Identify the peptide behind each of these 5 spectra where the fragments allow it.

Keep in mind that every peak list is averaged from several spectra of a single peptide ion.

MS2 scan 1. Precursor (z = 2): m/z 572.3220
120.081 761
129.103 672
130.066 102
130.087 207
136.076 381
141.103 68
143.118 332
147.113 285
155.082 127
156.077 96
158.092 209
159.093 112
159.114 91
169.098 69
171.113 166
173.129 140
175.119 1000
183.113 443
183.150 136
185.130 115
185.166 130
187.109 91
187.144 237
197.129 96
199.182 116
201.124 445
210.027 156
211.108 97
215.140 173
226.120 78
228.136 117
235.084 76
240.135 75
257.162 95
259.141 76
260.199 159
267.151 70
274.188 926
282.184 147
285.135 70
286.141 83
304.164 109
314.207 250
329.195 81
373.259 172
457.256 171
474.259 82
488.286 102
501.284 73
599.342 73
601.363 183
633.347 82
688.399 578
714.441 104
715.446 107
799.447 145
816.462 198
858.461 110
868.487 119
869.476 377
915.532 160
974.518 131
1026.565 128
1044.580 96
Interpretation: (fo)-VTVQSLDVVR
Estimated confidence: 80%
Could also be: VT(fo)VQSLDVVR 20%
Too few site-determining ions to place the modification firmly.
Interpreted peaks for the leading candidate:
120.081 761 n/a
129.103 672 n/a
130.066 102 n/a
130.087 207 n/a
136.076 381 n/a
141.103 68 n/a
143.118 332 n/a
147.113 285 n/a
155.082 127 n/a
156.077 96 n/a
158.092 209 y1-NH3
159.093 112 n/a
159.114 91 n/a
169.098 69 n/a
171.113 166 n/a
173.129 140 n/a
175.119 1000 y1
183.113 443 n/a
183.150 136 n/a
185.130 115 n/a
185.166 130 n/a
187.109 91 n/a
187.144 237 n/a
197.129 96 n/a
199.182 116 n/a
201.124 445 a2
210.027 156 n/a
211.108 97 b2-H2O
215.140 173 n/a
226.120 78 n/a
228.136 117 n/a
235.084 76 n/a
240.135 75 n/a
257.162 95 y2-NH3
259.141 76 n/a
260.199 159 n/a
267.151 70 n/a
274.188 926 y2
282.184 147 n/a
285.135 70 n/a
286.141 83 n/a
304.164 109 n/a
314.207 250 n/a
329.195 81 n/a
373.259 172 y3
457.256 171 n/a
474.259 82 n/a
488.286 102 y4
501.284 73 n/a
599.342 73 n/a
601.363 183 y5
633.347 82 n/a
688.399 578 y6
714.441 104 n/a
715.446 107 n/a
799.447 145 y7-NH3
816.462 198 y7
858.461 110 n/a
868.487 119 n/a
869.476 377 n/a
915.532 160 y8
974.518 131 n/a
1026.565 128 n/a
1044.580 96 n/a

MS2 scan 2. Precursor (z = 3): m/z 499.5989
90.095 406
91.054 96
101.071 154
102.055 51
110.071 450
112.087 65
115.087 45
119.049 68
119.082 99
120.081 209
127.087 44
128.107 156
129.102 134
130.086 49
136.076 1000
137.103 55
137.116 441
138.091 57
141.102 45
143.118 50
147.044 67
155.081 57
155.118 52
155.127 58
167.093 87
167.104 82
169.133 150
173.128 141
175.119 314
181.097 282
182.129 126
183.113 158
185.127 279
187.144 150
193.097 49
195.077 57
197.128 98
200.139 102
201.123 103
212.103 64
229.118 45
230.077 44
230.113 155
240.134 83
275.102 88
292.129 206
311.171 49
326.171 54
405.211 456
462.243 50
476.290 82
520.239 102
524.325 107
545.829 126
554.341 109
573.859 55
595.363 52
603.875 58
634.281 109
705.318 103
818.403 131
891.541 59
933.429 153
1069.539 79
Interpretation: VTQVK(+8)DLANDGYR(+10)
Estimated confidence: 99%
Could also be: none in contention
PTMs: a heavy SILAC label on K5 and a heavy SILAC label on R13
Theoretical neutral mass: 1495.7750 Da
Cleavages seen: 9 of 12
Interpreted peaks:
90.095 406 n/a
91.054 96 n/a
101.071 154 imm Q
102.055 51 n/a
110.071 450 n/a
112.087 65 n/a
115.087 45 n/a
119.049 68 n/a
119.082 99 n/a
120.081 209 n/a
127.087 44 n/a
128.107 156 n/a
129.102 134 n/a
130.086 49 n/a
136.076 1000 imm Y
137.103 55 n/a
137.116 441 n/a
138.091 57 n/a
141.102 45 n/a
143.118 50 n/a
147.044 67 n/a
155.081 57 n/a
155.118 52 n/a
155.127 58 n/a
167.093 87 n/a
167.104 82 n/a
169.133 150 n/a
173.128 141 a2
175.119 314 n/a
181.097 282 n/a
182.129 126 n/a
183.113 158 b2-H2O
185.127 279 y1
187.144 150 n/a
193.097 49 n/a
195.077 57 n/a
197.128 98 n/a
200.139 102 n/a
201.123 103 b2
212.103 64 n/a
229.118 45 n/a
230.077 44 n/a
230.113 155 n/a
240.134 83 n/a
275.102 88 n/a
292.129 206 n/a
311.171 49 b3-H2O
326.171 54 n/a
405.211 456 y3
462.243 50 n/a
476.290 82 n/a
520.239 102 y4
524.325 107 n/a
545.829 126 n/a
554.341 109 n/a
573.859 55 n/a
595.363 52 n/a
603.875 58 n/a
634.281 109 y5
705.318 103 y6
818.403 131 y7
891.541 59 n/a
933.429 153 y8
1069.539 79 y9

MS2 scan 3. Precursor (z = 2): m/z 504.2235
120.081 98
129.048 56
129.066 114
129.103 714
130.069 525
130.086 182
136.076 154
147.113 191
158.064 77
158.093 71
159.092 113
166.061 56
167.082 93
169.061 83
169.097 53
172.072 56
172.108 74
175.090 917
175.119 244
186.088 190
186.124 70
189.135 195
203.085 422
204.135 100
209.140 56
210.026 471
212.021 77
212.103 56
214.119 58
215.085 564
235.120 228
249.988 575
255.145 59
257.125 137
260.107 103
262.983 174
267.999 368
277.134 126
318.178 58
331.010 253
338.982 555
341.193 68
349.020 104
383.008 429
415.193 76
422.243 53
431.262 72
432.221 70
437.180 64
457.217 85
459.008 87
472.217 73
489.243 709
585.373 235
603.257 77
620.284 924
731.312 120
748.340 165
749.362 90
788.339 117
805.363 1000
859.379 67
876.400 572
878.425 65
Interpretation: MAGQMGNE(me)R
Estimated confidence: 90%
Could also be: MAGQMGNER(me) 5%
Too few site-determining ions to place the modification firmly.
PTMs: methylation on E8
Theoretical neutral mass: 1006.4324 Da
Cleavages seen: 8 of 8
Interpreted peaks for the leading candidate:
120.081 98 n/a
129.048 56 n/a
129.066 114 int(AG)
129.103 714 n/a
130.069 525 n/a
130.086 182 n/a
136.076 154 n/a
147.113 191 n/a
158.064 77 n/a
158.093 71 y1-NH3
159.092 113 n/a
166.061 56 n/a
167.082 93 n/a
169.061 83 n/a
169.097 53 n/a
172.072 56 int(GN)
172.108 74 n/a
175.090 917 a2
175.119 244 y1
186.088 190 int(GQ)
186.124 70 n/a
189.135 195 n/a
203.085 422 b2
204.135 100 n/a
209.140 56 n/a
210.026 471 n/a
212.021 77 n/a
212.103 56 n/a
214.119 58 n/a
215.085 564 n/a
235.120 228 n/a
249.988 575 n/a
255.145 59 n/a
257.125 137 int(AGQ)
260.107 103 b3
262.983 174 n/a
267.999 368 n/a
277.134 126 n/a
318.178 58 y2
331.010 253 n/a
338.982 555 n/a
341.193 68 n/a
349.020 104 n/a
383.008 429 n/a
415.193 76 y3-NH3
422.243 53 n/a
431.262 72 n/a
432.221 70 y3
437.180 64 n/a
457.217 85 n/a
459.008 87 n/a
472.217 73 y4-NH3
489.243 709 y4
585.373 235 n/a
603.257 77 y5-NH3
620.284 924 y5
731.312 120 y6-NH3
748.340 165 y6
749.362 90 n/a
788.339 117 y7-NH3
805.363 1000 y7
859.379 67 y8-NH3
876.400 572 y8
878.425 65 n/a

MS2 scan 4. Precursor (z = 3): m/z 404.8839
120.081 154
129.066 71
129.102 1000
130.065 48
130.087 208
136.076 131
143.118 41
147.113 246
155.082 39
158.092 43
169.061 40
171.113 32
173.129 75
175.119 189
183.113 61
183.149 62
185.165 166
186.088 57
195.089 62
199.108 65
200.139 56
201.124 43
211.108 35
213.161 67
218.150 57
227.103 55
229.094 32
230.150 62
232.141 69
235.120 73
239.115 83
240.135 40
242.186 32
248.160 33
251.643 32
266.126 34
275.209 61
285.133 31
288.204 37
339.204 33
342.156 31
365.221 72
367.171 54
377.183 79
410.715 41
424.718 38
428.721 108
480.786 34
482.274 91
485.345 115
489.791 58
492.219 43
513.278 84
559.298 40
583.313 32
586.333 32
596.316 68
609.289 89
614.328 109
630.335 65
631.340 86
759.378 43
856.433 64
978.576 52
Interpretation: (fo)-VTKPEAGHFAK
Estimated confidence: 85%
Could also be: VT(fo)KPEAGHFAK 10%
Too few site-determining ions to place the modification firmly.
PTMs: formylation on the N-terminus
Theoretical neutral mass: 1211.6299 Da
Cleavages seen: 8 of 10
Interpreted peaks for the leading candidate:
120.081 154 imm F
129.066 71 n/a
129.102 1000 y1-H2O
130.065 48 n/a
130.087 208 y1-NH3
136.076 131 n/a
143.118 41 n/a
147.113 246 y1
155.082 39 n/a
158.092 43 n/a
169.061 40 n/a
171.113 32 n/a
173.129 75 n/a
175.119 189 n/a
183.113 61 y3++
183.149 62 n/a
185.165 166 n/a
186.088 57 n/a
195.089 62 n/a
199.108 65 n/a
200.139 56 y2-H2O
201.124 43 a2
211.108 35 b2-H2O
213.161 67 n/a
218.150 57 y2
227.103 55 n/a
229.094 32 n/a
230.150 62 n/a
232.141 69 n/a
235.120 73 n/a
239.115 83 n/a
240.135 40 n/a
242.186 32 n/a
248.160 33 n/a
251.643 32 y4++
266.126 34 int(AGH)
275.209 61 n/a
285.133 31 n/a
288.204 37 n/a
339.204 33 b3-H2O
342.156 31 int(GHF)
365.221 72 y3
367.171 54 n/a
377.183 79 n/a
410.715 41 n/a
424.718 38 b8++
428.721 108 y8++
480.786 34 n/a
482.274 91 n/a
485.345 115 n/a
489.791 58 n/a
492.219 43 int(PEAGH)
513.278 84 n/a
559.298 40 y5
583.313 32 b5
586.333 32 n/a
596.316 68 n/a
609.289 89 n/a
614.328 109 n/a
630.335 65 y6
631.340 86 n/a
759.378 43 y7
856.433 64 y8
978.576 52 n/a

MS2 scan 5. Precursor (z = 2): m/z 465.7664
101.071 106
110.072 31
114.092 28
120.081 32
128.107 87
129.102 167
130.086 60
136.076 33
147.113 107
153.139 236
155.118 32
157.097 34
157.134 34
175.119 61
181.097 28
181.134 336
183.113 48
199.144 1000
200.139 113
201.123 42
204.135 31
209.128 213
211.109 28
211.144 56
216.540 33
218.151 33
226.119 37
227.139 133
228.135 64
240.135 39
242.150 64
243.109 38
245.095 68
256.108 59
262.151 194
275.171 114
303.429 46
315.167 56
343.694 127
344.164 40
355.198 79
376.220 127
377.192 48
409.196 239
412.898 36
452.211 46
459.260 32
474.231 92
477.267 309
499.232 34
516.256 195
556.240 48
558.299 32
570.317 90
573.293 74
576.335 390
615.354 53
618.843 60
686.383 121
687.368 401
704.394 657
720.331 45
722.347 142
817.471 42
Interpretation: (ac)-AIQVTTGAK
Estimated confidence: 99%
Could also be: none in contention
PTMs: acetylation on the N-terminus
Theoretical neutral mass: 929.5182 Da
Cleavages seen: 8 of 8
Interpreted peaks:
101.071 106 imm Q
110.072 31 n/a
114.092 28 n/a
120.081 32 n/a
128.107 87 n/a
129.102 167 y1-H2O
130.086 60 y1-NH3
136.076 33 n/a
147.113 107 y1
153.139 236 n/a
155.118 32 n/a
157.097 34 n/a
157.134 34 n/a
175.119 61 n/a
181.097 28 n/a
181.134 336 n/a
183.113 48 n/a
199.144 1000 a2
200.139 113 y2-H2O
201.123 42 y2-NH3
204.135 31 n/a
209.128 213 b2-H2O
211.109 28 n/a
211.144 56 n/a
216.540 33 n/a
218.151 33 y2
226.119 37 n/a
227.139 133 b2
228.135 64 int(QV)
240.135 39 n/a
242.150 64 int(IQ)
243.109 38 n/a
245.095 68 n/a
256.108 59 n/a
262.151 194 n/a
275.171 114 y3
303.429 46 n/a
315.167 56 n/a
343.694 127 y7-H2O++
344.164 40 n/a
355.198 79 b3
376.220 127 y4
377.192 48 n/a
409.196 239 n/a
412.898 36 n/a
452.211 46 n/a
459.260 32 y5-H2O
474.231 92 n/a
477.267 309 y5
499.232 34 n/a
516.256 195 n/a
556.240 48 n/a
558.299 32 n/a
570.317 90 n/a
573.293 74 n/a
576.335 390 y6
615.354 53 n/a
618.843 60 n/a
686.383 121 y7-H2O
687.368 401 y7-NH3
704.394 657 y7
720.331 45 n/a
722.347 142 n/a
817.471 42 y8

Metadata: The sample originates from Escherichia coli. Spectra were acquired by HCD fragmentation.